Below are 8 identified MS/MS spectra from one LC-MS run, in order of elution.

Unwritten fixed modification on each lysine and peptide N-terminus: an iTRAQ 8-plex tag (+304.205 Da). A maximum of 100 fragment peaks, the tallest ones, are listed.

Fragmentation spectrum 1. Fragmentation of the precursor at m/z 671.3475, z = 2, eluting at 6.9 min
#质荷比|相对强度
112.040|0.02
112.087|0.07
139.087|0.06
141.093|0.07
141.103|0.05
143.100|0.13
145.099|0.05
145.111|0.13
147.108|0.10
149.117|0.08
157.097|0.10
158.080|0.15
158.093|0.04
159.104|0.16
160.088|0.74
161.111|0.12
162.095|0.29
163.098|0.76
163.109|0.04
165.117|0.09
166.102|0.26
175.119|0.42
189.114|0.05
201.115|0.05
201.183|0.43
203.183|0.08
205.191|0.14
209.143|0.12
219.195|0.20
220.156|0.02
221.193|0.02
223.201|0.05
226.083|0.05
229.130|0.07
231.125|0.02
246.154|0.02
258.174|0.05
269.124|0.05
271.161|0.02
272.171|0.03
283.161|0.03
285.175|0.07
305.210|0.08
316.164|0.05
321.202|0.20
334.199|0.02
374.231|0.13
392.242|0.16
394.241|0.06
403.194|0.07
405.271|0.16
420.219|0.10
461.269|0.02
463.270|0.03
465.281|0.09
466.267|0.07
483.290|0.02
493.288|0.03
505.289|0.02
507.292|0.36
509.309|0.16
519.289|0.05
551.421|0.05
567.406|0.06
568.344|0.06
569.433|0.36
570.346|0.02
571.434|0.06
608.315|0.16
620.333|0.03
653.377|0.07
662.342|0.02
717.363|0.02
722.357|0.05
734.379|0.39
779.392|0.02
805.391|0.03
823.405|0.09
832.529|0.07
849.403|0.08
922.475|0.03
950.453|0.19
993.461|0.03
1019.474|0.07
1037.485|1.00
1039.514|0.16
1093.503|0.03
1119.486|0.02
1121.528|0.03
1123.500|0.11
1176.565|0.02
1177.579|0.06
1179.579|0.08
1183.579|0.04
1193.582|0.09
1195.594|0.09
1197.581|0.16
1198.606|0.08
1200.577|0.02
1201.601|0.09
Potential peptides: {"STDNTVSSAR": "secure"}
Matched peaks:
y1: 175.119
y2: 246.154
y4: 420.219
y5: 519.289
y6: 620.333
y7: 734.379
y8: 849.403
y9: 950.453
b1: 392.242
b2: 493.288
b3: 608.315
b4: 722.357
b5: 823.405
b6: 922.475
y1-NH3: 158.093
y2-NH3: 229.130
y3-NH3: 316.164
y4-NH3: 403.194
b5-H2O: 805.391
precursor-H2O++: 662.342
Imm-R-NH3: 112.087
cleaved tag: 305.210

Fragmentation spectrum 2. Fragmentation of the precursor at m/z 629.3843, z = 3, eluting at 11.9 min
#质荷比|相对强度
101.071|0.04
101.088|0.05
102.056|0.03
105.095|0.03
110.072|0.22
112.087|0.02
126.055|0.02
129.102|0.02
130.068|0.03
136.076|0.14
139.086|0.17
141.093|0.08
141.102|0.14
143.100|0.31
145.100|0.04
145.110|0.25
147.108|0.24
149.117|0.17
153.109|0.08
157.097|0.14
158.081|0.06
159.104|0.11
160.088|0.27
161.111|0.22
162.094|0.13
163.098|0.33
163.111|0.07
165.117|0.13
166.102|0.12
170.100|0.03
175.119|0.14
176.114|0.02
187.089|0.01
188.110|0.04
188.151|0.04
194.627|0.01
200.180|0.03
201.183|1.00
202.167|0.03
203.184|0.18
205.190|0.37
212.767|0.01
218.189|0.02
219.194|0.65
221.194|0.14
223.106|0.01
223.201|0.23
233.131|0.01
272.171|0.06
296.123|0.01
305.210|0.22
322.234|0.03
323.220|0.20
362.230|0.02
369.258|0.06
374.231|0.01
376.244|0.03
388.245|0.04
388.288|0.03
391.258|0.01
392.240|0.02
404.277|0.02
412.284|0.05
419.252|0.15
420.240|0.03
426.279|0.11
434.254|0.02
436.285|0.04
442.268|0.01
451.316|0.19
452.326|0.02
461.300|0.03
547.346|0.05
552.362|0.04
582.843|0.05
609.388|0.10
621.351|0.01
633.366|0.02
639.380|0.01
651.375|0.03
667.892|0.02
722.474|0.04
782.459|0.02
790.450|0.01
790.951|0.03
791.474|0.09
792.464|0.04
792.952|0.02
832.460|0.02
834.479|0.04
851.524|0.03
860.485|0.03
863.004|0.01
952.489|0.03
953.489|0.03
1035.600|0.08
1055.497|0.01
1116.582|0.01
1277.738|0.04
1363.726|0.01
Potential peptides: {"NKPSELGTK": "probable"}
Matched peaks:
y1: 451.316
y2: 552.362
y3: 609.388
y4: 722.474
y5: 851.524
y7: 1035.600
b1: 419.252
b2++: 426.279
b5++: 582.843
b6: 1277.738
b6++: 639.380
b7++: 667.892
y5-NH3: 834.479
a1: 391.258
Imm-E: 102.056
cleaved tag: 305.210

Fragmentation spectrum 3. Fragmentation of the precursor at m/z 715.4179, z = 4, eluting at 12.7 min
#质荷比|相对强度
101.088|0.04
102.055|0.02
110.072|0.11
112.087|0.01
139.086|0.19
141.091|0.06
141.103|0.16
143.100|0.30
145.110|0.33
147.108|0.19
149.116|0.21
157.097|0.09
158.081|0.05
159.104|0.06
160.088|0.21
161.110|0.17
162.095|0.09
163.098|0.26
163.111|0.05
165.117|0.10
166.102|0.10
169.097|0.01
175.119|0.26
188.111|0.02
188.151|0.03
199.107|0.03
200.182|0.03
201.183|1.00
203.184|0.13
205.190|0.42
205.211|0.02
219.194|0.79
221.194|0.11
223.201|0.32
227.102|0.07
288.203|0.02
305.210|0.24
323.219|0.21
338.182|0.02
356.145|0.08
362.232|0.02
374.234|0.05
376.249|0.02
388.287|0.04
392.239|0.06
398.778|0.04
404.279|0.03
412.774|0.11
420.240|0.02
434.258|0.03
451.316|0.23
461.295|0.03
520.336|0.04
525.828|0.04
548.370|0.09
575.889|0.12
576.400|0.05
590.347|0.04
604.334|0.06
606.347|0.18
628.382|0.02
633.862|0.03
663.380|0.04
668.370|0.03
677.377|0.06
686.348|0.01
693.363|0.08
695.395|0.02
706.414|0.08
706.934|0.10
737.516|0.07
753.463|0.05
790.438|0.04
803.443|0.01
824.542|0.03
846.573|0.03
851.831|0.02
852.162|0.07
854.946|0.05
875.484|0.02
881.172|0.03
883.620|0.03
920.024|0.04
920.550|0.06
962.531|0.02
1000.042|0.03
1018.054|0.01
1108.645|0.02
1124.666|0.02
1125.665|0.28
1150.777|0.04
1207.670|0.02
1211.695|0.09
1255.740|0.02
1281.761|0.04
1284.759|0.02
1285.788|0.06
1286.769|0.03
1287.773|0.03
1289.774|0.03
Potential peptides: {"SKPEESSPEEPAVKK": "probable"}
Matched peaks:
y1: 451.316
y2: 883.620
y5: 1150.777
y5++: 575.889
y8++: 753.463
y13++: 1018.054
b1: 392.239
b2: 824.542
b2++: 412.774
b3++: 461.295
b4++: 525.828
b5++: 590.347
b6++: 633.862
b7++: 677.377
b9++: 790.438
b10++: 854.946
b14+++: 803.443
b7-H2O++: 668.370
Imm-E: 102.055
cleaved tag: 305.210

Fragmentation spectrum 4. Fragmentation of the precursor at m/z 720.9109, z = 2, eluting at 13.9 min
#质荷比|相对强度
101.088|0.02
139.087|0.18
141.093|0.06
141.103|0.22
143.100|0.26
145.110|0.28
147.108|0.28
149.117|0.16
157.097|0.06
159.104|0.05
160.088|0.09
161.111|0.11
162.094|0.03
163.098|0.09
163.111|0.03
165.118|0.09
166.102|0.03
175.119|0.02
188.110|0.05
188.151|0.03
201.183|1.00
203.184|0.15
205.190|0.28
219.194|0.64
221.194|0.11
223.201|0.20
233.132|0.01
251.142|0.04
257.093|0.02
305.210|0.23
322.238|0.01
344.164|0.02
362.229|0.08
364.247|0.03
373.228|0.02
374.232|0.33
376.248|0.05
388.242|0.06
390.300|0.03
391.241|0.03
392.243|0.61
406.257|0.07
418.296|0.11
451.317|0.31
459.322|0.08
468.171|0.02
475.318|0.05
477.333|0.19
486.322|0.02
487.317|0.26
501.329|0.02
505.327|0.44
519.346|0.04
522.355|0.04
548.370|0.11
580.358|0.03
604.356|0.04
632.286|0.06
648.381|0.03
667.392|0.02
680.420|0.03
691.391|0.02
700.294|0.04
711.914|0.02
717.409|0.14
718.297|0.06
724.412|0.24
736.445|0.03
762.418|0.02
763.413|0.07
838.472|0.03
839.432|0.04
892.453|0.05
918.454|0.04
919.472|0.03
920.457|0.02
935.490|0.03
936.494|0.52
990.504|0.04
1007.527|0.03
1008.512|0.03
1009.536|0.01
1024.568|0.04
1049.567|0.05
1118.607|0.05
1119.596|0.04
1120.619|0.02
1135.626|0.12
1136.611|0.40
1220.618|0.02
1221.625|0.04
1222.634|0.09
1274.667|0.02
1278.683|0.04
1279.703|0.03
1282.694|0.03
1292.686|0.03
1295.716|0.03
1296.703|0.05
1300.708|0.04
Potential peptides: {"SIPDGSEK": "secure"}
Matched peaks:
y1: 451.317
y2: 580.358
y3: 667.392
y4: 724.412
y5: 839.432
y6: 936.494
y7: 1049.567
b1: 392.243
b2: 505.327
b4: 717.409
b7: 990.504
y6-NH3: 919.472
b2-H2O: 487.317
a1: 364.247
a2: 477.333
precursor-H2O++: 711.914
cleaved tag: 305.210

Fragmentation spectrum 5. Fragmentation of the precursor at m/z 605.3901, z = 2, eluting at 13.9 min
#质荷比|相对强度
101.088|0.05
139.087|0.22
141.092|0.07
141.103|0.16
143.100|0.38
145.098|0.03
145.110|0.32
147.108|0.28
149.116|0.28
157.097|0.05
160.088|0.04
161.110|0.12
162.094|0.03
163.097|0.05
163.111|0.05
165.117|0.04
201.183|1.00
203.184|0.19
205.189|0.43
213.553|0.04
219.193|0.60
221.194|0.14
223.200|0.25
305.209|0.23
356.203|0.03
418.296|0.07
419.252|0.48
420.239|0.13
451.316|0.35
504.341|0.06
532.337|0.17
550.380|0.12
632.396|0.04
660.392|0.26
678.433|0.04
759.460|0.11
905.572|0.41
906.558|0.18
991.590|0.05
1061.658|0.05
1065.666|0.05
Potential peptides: {"GGLGAVK": "probable"}
Matched peaks:
y1: 451.316
y2: 550.380
y4: 678.433
b2: 419.252
b3: 532.337
b5: 660.392
b6: 759.460
a3: 504.341
a5: 632.396
cleaved tag: 305.209

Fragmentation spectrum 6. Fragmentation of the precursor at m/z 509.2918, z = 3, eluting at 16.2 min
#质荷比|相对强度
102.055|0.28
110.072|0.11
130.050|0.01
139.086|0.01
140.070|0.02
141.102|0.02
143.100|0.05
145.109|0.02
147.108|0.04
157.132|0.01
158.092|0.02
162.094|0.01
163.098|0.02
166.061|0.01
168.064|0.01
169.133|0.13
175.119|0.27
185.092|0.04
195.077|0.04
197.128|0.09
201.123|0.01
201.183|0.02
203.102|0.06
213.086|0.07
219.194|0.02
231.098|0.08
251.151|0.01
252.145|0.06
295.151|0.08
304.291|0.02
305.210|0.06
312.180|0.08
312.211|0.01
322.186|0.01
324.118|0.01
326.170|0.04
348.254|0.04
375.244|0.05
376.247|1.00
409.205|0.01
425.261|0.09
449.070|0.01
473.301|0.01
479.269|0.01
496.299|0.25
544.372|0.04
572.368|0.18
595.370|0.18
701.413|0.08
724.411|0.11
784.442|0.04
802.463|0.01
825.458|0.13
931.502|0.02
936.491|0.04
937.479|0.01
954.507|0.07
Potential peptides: {"APVETEVAIHR": "secure"}
Matched peaks:
y1: 175.119
y2: 312.180
y3: 425.261
y4: 496.299
y5: 595.370
y6: 724.411
y7: 825.458
y8: 954.507
b1: 376.247
b2: 473.301
b3: 572.368
b4: 701.413
b5: 802.463
b6: 931.502
y1-NH3: 158.092
y2-NH3: 295.151
y4-NH3: 479.269
y8-H2O: 936.491
y8-NH3: 937.479
b5-H2O: 784.442
a1: 348.254
a3: 544.372
internal PV-CO: 169.133
internal PV: 197.128
internal ET-CO: 203.102
internal ET-H2O: 213.086
internal ET: 231.098
internal IH: 251.151
internal AIH: 322.186
internal PVE: 326.170
Imm-E: 102.055
Imm-H: 110.072

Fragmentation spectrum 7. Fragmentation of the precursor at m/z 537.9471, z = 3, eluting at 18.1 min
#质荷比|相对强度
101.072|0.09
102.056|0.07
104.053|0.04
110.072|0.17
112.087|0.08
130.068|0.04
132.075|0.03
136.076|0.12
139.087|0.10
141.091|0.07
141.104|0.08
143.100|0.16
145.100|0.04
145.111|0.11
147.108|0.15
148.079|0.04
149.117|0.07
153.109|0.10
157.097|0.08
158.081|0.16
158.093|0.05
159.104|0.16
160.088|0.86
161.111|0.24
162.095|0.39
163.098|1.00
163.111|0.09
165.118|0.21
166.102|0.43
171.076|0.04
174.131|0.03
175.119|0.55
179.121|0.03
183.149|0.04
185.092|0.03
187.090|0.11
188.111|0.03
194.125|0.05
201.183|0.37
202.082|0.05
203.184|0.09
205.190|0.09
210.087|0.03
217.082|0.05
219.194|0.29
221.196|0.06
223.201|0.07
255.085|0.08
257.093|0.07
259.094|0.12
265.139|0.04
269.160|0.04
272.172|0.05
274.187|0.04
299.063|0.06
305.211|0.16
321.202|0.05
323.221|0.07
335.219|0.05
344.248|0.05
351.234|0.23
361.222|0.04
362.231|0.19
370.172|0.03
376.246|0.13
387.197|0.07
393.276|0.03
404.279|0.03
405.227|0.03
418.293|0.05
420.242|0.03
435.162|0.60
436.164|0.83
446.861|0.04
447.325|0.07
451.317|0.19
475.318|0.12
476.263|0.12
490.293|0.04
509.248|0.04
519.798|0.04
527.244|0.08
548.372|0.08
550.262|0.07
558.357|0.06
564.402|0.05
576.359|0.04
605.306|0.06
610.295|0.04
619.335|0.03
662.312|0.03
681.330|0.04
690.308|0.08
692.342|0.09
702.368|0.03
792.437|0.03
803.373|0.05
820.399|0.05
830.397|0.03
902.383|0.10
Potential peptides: {"GLTTDQSEAMVR": "probable"}
Matched peaks:
y1: 175.119
y2: 274.187
y3: 405.227
y4: 476.263
y5: 605.306
y6: 692.342
y7: 820.399
b1: 362.231
b2: 475.318
b3: 576.359
b5: 792.437
y1-NH3: 158.093
y7-NH3: 803.373
b3-H2O: 558.357
a2: 447.325
a3: 548.372
Imm-Q: 101.072
Imm-E: 102.056
Imm-M: 104.053
Imm-R-NH3: 112.087
cleaved tag: 305.211

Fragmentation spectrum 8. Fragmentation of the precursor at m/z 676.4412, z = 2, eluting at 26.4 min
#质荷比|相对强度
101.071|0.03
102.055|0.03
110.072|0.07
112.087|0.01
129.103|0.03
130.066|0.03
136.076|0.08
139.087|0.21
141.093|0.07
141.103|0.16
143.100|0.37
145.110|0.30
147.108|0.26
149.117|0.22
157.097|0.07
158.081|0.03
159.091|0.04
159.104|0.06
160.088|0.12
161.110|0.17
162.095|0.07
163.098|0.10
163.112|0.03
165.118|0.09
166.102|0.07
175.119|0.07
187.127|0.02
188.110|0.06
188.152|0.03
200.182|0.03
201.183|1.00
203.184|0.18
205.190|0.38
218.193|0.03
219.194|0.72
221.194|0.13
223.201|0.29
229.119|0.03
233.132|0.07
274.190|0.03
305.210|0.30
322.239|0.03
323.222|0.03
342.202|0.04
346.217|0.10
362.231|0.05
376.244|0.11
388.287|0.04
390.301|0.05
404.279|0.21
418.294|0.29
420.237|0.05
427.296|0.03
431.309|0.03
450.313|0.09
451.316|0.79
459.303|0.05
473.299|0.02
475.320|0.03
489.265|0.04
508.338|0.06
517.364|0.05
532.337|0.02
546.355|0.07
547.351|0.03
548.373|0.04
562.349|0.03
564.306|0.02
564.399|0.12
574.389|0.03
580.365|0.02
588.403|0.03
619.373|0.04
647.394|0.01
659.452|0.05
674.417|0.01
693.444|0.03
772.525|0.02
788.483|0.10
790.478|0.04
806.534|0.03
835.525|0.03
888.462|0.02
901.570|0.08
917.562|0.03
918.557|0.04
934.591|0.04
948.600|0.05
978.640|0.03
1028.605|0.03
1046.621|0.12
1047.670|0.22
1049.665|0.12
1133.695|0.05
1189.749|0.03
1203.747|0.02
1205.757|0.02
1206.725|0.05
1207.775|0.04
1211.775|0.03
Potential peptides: {"VLAAIEK": "probable"}
Matched peaks:
y1: 451.316
y2: 580.365
y3: 693.444
y5: 835.525
y6: 948.600
b1: 404.279
b2: 517.364
b3: 588.403
b4: 659.452
b5: 772.525
b6: 901.570
y2-H2O: 562.349
Imm-E: 102.055

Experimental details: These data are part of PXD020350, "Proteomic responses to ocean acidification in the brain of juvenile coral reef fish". Sample organism: Acanthochromis polyacanthus. Conditions of this sample: material: whole brain; time: juvenile, 5 weeks old; extract: protein, tryptic peptides, SCX fractionated; mixed channels: control and elevated CO2 (short-term, long-term, inter-generational) for sensitive and tolerant parental phenotypes. Enzymatic digestion was performed using trypsin. Note that the instrument was Q Exactive HF.